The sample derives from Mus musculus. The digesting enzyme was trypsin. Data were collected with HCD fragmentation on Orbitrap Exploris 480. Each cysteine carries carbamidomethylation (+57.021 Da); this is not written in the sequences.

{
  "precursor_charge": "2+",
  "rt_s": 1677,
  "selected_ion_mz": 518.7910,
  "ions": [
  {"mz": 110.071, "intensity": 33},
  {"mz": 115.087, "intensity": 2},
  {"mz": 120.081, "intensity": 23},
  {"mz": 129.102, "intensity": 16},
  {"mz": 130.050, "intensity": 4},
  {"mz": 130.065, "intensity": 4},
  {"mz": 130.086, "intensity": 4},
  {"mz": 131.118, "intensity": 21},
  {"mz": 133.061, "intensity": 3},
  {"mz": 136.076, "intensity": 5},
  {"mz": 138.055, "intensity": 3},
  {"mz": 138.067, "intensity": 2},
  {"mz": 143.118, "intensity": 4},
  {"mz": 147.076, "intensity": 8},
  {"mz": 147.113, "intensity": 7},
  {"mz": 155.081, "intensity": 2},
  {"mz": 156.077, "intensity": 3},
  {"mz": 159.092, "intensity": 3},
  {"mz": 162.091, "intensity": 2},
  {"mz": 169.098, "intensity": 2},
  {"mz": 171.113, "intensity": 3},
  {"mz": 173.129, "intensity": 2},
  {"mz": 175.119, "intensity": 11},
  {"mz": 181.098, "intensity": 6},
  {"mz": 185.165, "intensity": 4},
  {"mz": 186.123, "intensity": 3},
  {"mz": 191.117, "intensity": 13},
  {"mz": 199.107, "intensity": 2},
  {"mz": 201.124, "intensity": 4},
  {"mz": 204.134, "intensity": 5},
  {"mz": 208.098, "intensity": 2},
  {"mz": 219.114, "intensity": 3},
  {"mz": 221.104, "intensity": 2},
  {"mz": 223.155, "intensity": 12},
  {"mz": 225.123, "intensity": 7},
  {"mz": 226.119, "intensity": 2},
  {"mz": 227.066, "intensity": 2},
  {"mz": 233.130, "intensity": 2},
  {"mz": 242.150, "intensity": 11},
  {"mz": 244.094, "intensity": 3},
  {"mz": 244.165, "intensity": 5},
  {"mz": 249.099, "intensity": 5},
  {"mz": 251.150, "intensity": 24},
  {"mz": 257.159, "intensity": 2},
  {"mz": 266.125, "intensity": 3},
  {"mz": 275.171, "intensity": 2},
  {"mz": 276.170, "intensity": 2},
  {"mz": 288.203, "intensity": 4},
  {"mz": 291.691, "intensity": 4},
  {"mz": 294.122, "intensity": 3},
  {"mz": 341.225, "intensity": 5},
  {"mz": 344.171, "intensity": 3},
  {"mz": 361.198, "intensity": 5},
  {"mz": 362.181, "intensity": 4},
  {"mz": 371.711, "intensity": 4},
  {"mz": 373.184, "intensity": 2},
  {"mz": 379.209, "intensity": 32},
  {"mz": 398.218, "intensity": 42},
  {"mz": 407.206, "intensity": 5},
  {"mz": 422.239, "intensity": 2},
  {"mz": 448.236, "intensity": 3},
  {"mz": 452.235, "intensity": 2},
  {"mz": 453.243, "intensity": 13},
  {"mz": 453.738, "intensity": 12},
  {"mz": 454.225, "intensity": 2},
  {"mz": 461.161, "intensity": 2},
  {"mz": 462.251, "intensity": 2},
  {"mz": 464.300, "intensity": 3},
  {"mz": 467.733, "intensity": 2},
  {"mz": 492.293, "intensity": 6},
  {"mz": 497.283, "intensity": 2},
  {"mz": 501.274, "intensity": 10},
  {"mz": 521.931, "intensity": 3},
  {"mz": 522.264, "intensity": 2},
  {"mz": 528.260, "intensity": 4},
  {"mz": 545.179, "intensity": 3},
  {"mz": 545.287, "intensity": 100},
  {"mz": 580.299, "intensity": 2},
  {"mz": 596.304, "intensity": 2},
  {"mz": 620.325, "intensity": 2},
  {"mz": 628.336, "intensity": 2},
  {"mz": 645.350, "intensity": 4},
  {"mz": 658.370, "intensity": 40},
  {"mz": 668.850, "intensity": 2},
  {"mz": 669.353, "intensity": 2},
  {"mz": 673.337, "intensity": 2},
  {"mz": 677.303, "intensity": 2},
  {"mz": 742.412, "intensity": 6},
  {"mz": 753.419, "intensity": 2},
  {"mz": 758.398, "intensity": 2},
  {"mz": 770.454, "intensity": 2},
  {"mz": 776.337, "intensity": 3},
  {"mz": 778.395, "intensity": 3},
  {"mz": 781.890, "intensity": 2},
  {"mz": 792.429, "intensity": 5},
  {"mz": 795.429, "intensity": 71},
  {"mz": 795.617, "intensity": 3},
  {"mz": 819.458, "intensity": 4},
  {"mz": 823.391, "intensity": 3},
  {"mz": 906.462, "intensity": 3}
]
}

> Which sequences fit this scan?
{"LQHLPCLR": "99%"}

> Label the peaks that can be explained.
* 110.071 = imm H
* 175.119 = y1
* 223.155 = int. HL-CO
* 225.123 = b2-NH3
* 242.150 = b2
* 251.150 = int. HL
* 266.125 = int. QH
* 288.203 = y2
* 361.198 = b3-H2O
* 362.181 = b3-NH3
* 379.209 = b3
* 398.218 = y6²⁺
* 448.236 = y3
* 453.738 = y7-NH3²⁺
* 462.251 = y7²⁺
* 464.300 = a4
* 492.293 = b4
* 528.260 = y4-NH3
* 545.287 = y4
* 658.370 = y5
* 795.429 = y6
* 906.462 = y7-NH3

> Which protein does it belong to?
Microtubule-associated protein 1S (Map1s, Q8C052), residues 438 to 445.

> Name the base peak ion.
At m/z 545.287 the ion is y4, which denotes the last 4 residues (PCLR), charge 1+.

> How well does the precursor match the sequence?
The expected m/z is 518.7897, making the error +2.6 ppm.

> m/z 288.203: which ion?
The peak at m/z 288.203 is y2: the last 2 residues (LR), charge 1+.